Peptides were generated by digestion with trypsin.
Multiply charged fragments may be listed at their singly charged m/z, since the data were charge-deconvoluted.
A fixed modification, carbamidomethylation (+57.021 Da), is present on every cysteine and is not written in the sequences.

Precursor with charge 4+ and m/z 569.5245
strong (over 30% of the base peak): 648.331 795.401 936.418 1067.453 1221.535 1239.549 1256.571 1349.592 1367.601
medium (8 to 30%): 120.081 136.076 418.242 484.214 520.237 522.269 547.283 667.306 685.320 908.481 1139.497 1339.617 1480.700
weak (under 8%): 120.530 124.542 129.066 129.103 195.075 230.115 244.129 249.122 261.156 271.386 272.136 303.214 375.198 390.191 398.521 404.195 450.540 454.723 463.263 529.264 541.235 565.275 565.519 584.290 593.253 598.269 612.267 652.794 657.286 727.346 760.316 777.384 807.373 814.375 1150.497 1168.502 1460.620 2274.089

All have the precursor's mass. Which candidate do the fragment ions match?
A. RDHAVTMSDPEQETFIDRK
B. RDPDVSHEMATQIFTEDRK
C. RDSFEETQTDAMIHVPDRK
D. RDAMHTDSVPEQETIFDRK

(B)
Matching b and y ions: 6 for A, 16 for B, 3 for C and 6 for D.

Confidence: 0.98
Labelled peaks: y2 303.214 | y3 418.242 | y4 547.283 | y5 648.331 | y6 795.401 | y7 908.481 | b2 272.136 | b4 484.214 | b7 807.373 | b7²⁺ 404.195 | b8 936.418 | b9 1067.453 | b11 1239.549 | b12 1367.601 | b13 1480.700 | b14²⁺ 814.375 | y1-H2O 129.103 | y6-H2O 777.384 | b11-H2O 1221.535 | b12-H2O 1349.592 | parent-NH3⁴⁺ 565.275 | TQ internal 230.115 | FT internal 249.122 | immonium F 120.081